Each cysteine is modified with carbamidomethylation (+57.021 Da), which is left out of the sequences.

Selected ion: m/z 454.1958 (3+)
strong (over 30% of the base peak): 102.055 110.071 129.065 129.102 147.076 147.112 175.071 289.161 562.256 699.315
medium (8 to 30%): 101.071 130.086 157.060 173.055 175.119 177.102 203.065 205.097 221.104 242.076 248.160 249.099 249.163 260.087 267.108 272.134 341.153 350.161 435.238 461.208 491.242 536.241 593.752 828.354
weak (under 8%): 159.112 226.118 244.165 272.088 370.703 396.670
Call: SSDGSVEHTGDNR
How sure: confident, 99%
PTMs: none
Elemental formula: C51H81N19O25
Backbone bonds with an ion: 8 of 12
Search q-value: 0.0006
Ions assigned:
175.119	y1
289.161	y2
461.208	y4
562.256	y5
699.315	y6
350.161	y6++
828.354	y7
536.241	y10++
593.752	y11++
175.071	b2
272.134	y2-NH3
341.153	y6-H2O++
157.060	b2-H2O
272.088	b3-H2O
147.076	a2
173.055	DG internal
203.065	SD internal
242.076	SDG-H2O internal
249.099	EH-H2O internal
260.087	SDG internal
267.108	EH internal
102.055	imm. E
110.071	imm. H

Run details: Digestion: trypsin. These spectra were measured on Q Exactive. Fragment m/z values are singly charged equivalents where a charge could be assigned, and as recorded otherwise.